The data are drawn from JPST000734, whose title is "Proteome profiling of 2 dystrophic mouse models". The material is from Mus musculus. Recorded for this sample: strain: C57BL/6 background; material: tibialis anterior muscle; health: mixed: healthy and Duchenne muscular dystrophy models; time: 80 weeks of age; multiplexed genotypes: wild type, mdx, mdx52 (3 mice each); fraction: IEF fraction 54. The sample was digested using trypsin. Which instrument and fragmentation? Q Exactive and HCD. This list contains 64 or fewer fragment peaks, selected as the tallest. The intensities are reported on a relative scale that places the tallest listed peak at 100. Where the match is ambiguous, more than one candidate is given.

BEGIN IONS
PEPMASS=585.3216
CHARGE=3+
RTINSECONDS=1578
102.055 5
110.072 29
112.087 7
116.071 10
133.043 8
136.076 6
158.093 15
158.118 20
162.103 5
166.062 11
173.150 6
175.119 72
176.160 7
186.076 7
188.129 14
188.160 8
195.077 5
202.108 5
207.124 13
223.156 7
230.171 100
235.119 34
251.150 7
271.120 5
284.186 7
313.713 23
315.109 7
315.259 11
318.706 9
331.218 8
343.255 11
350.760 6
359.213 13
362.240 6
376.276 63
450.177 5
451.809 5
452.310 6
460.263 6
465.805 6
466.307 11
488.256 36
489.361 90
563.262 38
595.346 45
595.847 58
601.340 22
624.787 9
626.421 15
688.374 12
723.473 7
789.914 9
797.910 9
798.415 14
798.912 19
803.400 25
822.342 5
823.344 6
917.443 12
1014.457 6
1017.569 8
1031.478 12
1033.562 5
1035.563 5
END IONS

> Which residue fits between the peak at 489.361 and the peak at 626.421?
Difference 137.060, in line with histidine (H) (residue mass 137.059).

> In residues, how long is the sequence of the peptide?
The peptide has 11 residues.

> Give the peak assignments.
376.276 -> y1 +K[TMT6plex], 489.361 -> y2 +L, 626.421 -> y3 +H, 313.713 -> y3 2+, 723.473 -> y4 +P, 362.240 -> y4 2+, 359.213 -> b1 +[TMT6plex]-E, 488.256 -> b2 +E, 601.340 -> b3 +I, 688.374 -> b4 +S, 803.400 -> b5 +D, 917.443 -> b6 +N, 1031.478 -> b7 +N, 1014.457 -> b7-NH3, 624.787 -> b9-NH3 2+, 331.218 -> a1, 460.263 -> a2, 102.055 -> imm E, 110.072 -> imm H, 230.171 -> cleaved tag

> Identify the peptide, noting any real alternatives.
[TMT6plex]-EEISDNNPHLK[TMT6plex] (confidence 0.99)

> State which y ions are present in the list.
y1, y2, y3 and y4.